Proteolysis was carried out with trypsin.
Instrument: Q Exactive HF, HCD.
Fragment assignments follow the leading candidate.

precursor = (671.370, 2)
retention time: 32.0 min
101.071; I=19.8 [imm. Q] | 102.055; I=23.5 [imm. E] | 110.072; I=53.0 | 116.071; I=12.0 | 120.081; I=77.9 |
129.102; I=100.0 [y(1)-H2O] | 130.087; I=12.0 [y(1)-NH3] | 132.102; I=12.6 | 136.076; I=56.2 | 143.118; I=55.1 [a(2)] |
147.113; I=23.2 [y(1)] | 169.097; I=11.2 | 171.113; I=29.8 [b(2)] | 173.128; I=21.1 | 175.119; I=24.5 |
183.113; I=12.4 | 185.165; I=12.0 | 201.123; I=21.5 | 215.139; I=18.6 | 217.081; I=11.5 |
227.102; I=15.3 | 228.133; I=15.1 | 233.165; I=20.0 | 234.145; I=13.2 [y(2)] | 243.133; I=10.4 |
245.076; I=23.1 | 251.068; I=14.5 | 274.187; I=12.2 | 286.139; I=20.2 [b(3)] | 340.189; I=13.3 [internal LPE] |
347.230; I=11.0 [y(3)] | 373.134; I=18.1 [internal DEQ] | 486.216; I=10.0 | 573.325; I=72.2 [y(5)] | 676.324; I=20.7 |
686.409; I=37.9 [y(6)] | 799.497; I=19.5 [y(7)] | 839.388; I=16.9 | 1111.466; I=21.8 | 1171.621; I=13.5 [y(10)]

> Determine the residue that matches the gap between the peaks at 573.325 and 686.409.
A gap of 113.084 fits leucine or isoleucine (L/I), residue mass 113.084.

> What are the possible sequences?
AVDEQILPEISK
Estimated probability: 0.99
Also possible: none in contention

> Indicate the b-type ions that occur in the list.
b2 and b3.